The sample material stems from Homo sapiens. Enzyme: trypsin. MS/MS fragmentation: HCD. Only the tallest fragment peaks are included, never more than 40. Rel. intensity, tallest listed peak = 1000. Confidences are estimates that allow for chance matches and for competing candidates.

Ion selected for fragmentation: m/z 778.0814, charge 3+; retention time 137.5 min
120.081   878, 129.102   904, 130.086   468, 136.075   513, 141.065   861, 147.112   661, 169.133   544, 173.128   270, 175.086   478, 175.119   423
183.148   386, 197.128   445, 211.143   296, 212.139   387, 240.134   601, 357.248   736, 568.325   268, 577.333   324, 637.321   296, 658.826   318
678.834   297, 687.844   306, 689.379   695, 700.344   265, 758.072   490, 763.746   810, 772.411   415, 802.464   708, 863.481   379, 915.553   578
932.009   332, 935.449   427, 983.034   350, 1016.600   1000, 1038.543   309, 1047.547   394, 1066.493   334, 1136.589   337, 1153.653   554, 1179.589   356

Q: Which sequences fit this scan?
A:
1. (carb)-PVETHSLQMLHTILSTGSPLK (confident, 99%)

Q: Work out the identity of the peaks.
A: y1-H2O (129.102); y1-NH3 (130.086); b1 (141.065); y1 (147.112); int PL-CO (183.148); int PL (211.143); a2 (212.139); b2 (240.134); y3 (357.248); y11-H2O 2+ (568.325); y11 2+ (577.333); b11 2+ (658.826); y7 (689.379); b12-H2O 2+ (700.344); parent-NH3 3+ (772.411); y8 (802.464); y16 2+ (863.481); y9 (915.553); y17 2+ (932.009); b8 (935.449); y10 (1016.600); y19-NH3 2+ (1038.543); b9 (1066.493); y11 (1153.653); b10 (1179.589)

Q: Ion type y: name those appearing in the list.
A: y1, y3, y7, y8, y9, y10, y11, y16 and y17.